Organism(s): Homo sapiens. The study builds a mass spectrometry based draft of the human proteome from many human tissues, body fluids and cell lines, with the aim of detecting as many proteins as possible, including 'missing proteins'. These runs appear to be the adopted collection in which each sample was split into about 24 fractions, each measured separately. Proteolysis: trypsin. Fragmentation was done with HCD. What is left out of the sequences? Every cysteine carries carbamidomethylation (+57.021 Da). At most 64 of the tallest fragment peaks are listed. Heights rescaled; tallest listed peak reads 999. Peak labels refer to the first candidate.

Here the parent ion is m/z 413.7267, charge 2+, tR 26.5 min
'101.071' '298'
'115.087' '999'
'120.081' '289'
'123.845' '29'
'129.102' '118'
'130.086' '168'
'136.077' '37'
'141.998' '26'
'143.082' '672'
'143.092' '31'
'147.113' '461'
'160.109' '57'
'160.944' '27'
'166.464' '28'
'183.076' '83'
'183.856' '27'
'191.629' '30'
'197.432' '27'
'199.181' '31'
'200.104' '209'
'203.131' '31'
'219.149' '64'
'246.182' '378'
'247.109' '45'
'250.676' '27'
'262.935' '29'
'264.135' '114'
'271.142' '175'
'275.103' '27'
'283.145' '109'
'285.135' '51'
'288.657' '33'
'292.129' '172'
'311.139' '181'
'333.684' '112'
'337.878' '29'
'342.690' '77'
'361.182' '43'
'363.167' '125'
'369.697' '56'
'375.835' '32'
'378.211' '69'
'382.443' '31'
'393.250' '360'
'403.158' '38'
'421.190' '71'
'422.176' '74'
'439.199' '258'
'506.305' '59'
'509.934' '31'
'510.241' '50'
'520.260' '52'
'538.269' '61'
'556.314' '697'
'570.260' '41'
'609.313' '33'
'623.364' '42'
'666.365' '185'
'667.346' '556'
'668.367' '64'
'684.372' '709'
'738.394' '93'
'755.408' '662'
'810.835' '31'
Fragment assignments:
- y1 +K, 147.113
- y2 +V, 246.182
- y3 +F, 393.250
- y4 +Y, 556.314
- y5 +Q, 684.372
- y5++, 342.690
- y6 +A, 755.408
- y6++, 378.211
- b2 +AA, 143.082
- b3 +Q, 271.142
- y1-H2O, 129.102
- y1-NH3, 130.086
- y5-NH3, 667.346
- y6-NH3++, 369.697
- a2, 115.087
- internal-AQ, 200.104
- internal-QY-CO, 264.135
- internal-YF-CO, 283.145
- internal-QY, 292.129
- internal-YF, 311.139
- internal-AQY, 363.167
- internal-QYF, 439.199
- internal-QYFV, 538.269
- immonium Q, 101.071
- immonium F, 120.081
- immonium Y, 136.077
Sequences that fit:
- AAQYFVK [99%]
Mods: none
Formula: C40H59N9O10
Monoisotopic mass: 825.4385 Da
Error: +0.4 ppm
Bond coverage: 6 of 6
Source protein: Stabilin-2 (STAB2, Q8WWQ8)
Taxon: Homo sapiens
Neutral mass: 825.439 Da
Residues whose order the peaks leave open: none